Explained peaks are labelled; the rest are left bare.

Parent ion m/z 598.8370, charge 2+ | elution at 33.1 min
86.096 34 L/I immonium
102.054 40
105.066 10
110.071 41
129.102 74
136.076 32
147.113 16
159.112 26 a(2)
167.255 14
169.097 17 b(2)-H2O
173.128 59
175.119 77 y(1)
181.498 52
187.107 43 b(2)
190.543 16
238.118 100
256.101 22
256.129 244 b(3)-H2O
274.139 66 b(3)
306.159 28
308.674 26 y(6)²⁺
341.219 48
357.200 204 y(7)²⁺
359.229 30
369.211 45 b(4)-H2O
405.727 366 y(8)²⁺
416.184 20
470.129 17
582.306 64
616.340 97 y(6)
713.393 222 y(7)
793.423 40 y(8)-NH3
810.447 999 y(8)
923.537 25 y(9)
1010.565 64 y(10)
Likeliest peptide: VSSLPPPSSAVR (0.99)
Mods: none; Formula: C52H89N15O17; Monoisotopic mass: 1195.6561 Da; Explained intensity: 79%; Cleavages seen: 6 of 11; Source protein: Uncharacterized protein (TGME49_207370, S8GKV7)

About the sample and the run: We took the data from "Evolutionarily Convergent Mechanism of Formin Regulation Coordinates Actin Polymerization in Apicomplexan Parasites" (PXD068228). Taxonomy: Toxoplasma gondii ME49. Sample conditions: strain: ME49; extract: in-gel tryptic digest. Digested with trypsin. Instrument used: Orbitrap Eclipse.